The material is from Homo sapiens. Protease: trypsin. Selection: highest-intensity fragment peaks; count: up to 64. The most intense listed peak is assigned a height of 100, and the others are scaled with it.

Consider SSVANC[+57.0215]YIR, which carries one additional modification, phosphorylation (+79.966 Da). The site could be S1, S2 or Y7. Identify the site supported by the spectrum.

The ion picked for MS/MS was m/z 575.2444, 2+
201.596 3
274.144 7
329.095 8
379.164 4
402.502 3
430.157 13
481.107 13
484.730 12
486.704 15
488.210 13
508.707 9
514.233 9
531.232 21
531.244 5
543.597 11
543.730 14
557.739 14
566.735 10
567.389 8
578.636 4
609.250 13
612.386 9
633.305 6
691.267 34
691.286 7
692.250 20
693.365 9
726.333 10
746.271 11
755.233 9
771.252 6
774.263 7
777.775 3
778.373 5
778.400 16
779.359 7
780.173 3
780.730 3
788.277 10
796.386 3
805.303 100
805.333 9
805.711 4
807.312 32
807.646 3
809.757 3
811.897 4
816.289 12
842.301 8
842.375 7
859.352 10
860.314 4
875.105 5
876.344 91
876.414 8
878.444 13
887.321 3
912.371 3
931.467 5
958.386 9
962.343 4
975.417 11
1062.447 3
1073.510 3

The modification resides on Y7; written in full, SSVANC[+57.0215]Y[+79.9663]IR. For y4 at 691.267, y5 at 805.303 and y6 at 876.344, Y7 gives a match and placement on S2 gives none. The assignment to Y7 agrees with y4 at 691.267, y5 at 805.303 and y6 at 876.344, while the assignment to S1 does not.

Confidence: confident, 99%
Matched peaks:
| m/z | ion |
|---|---|
| 805.303 | y5 |
| 876.344 | y6 |
| 691.267 | y4 |
| 531.232 | y3 |
| 430.157 | y6-NH3^2 |
| 488.210 | y7^2 |
| 975.417 | y7 |
| 566.735 | prec-NH3^2 |
| 788.277 | y5-NH3 |
| 958.386 | y7-NH3 |
| 274.144 | b3 |
| 1062.447 | y8 |